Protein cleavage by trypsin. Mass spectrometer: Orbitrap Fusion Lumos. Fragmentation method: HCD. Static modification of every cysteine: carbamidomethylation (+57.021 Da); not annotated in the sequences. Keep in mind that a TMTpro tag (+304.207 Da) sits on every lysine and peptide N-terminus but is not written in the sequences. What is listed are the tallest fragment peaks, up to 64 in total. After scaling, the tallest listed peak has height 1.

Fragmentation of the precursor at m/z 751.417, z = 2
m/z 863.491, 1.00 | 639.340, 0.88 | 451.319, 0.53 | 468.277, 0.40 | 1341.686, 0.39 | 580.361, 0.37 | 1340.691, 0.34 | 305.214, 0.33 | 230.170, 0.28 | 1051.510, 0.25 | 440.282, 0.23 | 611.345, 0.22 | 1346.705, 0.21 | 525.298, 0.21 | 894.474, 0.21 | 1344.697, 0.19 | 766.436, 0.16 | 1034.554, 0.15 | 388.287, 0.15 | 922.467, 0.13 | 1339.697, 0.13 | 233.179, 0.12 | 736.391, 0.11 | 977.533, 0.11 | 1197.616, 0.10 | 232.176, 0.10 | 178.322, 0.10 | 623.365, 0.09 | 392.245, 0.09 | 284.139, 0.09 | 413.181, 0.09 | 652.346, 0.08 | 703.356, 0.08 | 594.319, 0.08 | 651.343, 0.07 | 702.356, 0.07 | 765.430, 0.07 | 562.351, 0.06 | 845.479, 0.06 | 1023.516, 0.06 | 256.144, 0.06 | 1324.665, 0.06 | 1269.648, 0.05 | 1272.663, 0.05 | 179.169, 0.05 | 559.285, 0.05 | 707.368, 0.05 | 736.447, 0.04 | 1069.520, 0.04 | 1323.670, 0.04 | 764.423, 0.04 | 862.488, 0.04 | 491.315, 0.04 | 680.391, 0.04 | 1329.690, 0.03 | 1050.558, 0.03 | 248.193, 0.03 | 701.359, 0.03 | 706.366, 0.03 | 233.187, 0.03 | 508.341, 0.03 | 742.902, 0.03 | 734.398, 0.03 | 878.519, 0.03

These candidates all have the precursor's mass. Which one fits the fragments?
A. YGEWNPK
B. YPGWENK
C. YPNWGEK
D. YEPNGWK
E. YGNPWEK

YGNPWEK, option E.

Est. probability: 99%
Fragment matches:
| m/z | ion |
|---|---|
| 863.491 | y4 |
| 639.340 | b3 |
| 451.319 | y1 |
| 468.277 | b1 |
| 580.361 | y2 |
| 305.214 | tag ion |
| 1051.510 | b6 |
| 440.282 | a1 |
| 611.345 | a3 |
| 525.298 | b2 |
| 894.474 | a5 |
| 766.436 | y3 |
| 1034.554 | y6 |
| 922.467 | b5 |
| 736.391 | b4 |
| 977.533 | y5 |
| 284.139 | int. PW |
| 413.181 | int. PWE |
| 562.351 | y2-H2O |
| 845.479 | y4-H2O |
| 1023.516 | a6 |
| 256.144 | int. PW-CO |
| 742.902 | prec-NH3++ |